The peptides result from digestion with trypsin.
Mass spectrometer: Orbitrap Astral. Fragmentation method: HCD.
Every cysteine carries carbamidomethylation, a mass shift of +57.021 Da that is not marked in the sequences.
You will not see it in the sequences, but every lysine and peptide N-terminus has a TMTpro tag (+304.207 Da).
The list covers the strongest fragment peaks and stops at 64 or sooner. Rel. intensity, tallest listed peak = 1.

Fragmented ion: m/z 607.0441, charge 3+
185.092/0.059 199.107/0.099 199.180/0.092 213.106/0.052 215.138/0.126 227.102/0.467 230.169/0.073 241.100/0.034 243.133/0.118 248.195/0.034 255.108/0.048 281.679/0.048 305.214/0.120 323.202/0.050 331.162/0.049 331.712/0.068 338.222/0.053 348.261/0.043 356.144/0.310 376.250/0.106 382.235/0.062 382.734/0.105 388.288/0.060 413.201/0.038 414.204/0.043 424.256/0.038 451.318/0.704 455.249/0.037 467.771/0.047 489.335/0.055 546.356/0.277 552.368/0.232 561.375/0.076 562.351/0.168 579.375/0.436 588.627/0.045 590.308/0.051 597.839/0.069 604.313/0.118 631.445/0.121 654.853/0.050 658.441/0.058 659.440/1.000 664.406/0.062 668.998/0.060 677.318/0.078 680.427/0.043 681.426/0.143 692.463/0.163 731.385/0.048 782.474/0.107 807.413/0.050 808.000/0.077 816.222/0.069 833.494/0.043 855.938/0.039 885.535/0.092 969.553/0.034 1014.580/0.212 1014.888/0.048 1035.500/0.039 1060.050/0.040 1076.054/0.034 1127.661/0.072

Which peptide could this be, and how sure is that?
AIGLPEELIQK (prob. 99%)

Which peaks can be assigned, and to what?
199.11 [int(PE-CO)] | 215.14 [int(EL-CO)] | 227.10 [int(PE)] | 243.13 [int(EL)] | 281.68 [y2-NH3++] | 305.21 [whole tag] | 338.22 [y3-NH3++] | 356.14 [int(PEE)] | 376.25 [b1] | 451.32 [y1] | 489.34 [b2] | 546.36 [b3] | 562.35 [y2-NH3] | 579.38 [y2] | 631.45 [a4] | 659.44 [b4] | 692.46 [y3] | 885.54 [b6] | 1014.58 [b7] | 1127.66 [b8]